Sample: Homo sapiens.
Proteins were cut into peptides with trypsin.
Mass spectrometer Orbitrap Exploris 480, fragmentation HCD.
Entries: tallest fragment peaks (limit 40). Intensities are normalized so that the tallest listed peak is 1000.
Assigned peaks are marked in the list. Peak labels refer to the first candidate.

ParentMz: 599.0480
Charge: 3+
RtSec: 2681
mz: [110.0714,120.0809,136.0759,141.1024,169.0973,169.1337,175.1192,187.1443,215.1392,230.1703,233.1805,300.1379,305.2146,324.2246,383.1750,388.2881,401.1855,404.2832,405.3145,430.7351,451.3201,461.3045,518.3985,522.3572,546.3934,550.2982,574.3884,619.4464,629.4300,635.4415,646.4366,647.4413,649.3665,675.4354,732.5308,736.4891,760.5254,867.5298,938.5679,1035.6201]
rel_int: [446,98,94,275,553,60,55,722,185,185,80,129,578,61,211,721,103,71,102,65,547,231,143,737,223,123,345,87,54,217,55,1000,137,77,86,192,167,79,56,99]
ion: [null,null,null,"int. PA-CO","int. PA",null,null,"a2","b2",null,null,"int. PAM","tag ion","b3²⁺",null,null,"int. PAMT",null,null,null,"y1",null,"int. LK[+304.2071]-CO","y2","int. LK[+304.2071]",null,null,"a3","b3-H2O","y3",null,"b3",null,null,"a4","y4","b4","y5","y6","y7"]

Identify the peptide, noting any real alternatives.
TLK[+304.2071]IPAMTIAK[+304.2071] 99%

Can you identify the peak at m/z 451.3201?
The annotation at m/z 451.3201 is y1, which stands for the last residue (K), charge 1+.

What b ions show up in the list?
b2, b3 and b4.

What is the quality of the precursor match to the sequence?
The theoretical value, m/z 599.0505, yields a relative error of -4.2 ppm.

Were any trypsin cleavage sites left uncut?
The number of missed sites is 1: after K3.